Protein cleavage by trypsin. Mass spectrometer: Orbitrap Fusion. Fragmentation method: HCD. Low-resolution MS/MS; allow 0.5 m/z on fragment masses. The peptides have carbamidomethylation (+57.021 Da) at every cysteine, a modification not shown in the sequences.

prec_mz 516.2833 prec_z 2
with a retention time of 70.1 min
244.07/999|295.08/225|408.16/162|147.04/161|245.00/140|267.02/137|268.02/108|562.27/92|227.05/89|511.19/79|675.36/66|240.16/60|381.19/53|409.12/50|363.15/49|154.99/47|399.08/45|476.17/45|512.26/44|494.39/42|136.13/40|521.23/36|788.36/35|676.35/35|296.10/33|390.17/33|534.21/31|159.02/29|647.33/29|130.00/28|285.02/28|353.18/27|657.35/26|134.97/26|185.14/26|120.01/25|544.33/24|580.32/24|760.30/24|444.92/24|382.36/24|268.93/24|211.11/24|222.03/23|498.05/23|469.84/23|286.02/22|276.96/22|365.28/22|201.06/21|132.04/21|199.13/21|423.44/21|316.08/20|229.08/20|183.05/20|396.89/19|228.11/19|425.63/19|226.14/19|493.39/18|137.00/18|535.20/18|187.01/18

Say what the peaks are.
147.04: y1
244.07: y2
511.19: y5
295.08: b2
408.16: b3
521.23: b4
675.36: b6
788.36: b7
130.00: y1-NH3
227.05: y2-NH3
276.96: b2-H2O
390.17: b3-H2O
657.35: b6-H2O
267.02: a2
647.33: a6
136.13: immonium Y
409.12: b3 M+1
676.35: b6 M+1

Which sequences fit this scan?
MYILPGIPQ
How sure: 0.99

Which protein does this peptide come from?
Uncharacterized protein YMR178W (YMR178W, Q03219), residues 152 to 160.

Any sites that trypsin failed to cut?
It has none.